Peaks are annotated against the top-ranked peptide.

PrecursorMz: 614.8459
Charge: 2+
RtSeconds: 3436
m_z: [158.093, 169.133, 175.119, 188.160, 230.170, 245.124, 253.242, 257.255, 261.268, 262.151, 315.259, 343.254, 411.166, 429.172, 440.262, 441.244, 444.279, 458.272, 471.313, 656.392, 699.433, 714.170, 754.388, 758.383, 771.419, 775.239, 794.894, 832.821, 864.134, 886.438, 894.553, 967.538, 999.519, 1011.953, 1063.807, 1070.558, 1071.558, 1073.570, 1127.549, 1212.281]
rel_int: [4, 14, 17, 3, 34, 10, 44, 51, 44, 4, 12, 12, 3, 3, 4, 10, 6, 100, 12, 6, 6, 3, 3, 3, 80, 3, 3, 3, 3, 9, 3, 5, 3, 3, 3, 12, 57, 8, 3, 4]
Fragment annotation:
- 175.12: y1
- 262.15: y2
- 458.27: y4
- 758.38: y7
- 886.44: y8
- 343.25: b1
- 471.31: b2
- 656.39: b4
- 771.42: b5
- 967.54: b7
- 158.09: y1-NH3
- 245.12: y2-NH3
- 440.26: y4-H2O
- 441.24: y4-NH3
- 754.39: b5-NH3
- 315.26: a1
- 429.17: internal QQGD
- 230.17: intact tag
Match: [+229.1629]-IQQGDPVSR (very strong)
Mods: a TMT 6/10/11-plex tag on the N-terminus
Formula: C49[13C]4H90N15[15N]O17
Calculated monoisotopic mass: 1227.6774 Da
Cleavages seen: 6 of 8
Residues the ladder does not order: Q3-G4, P6-V7

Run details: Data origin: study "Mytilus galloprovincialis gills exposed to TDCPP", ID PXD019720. organism=Mytilus galloprovincialis. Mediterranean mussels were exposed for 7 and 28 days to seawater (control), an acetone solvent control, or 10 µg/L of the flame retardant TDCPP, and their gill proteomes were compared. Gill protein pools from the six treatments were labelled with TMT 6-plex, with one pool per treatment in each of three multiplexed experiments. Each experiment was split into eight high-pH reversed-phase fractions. Sample details: run type: fraction series; material: gills; mixed conditions: control, solvent control (acetone) and TDCPP 10 µg/L at 7 and 28 days; extract: high pH reversed-phase peptide fraction; fraction: fraction 3. The digest was prepared with trypsin. Note that the instrument was LTQ Orbitrap Elite.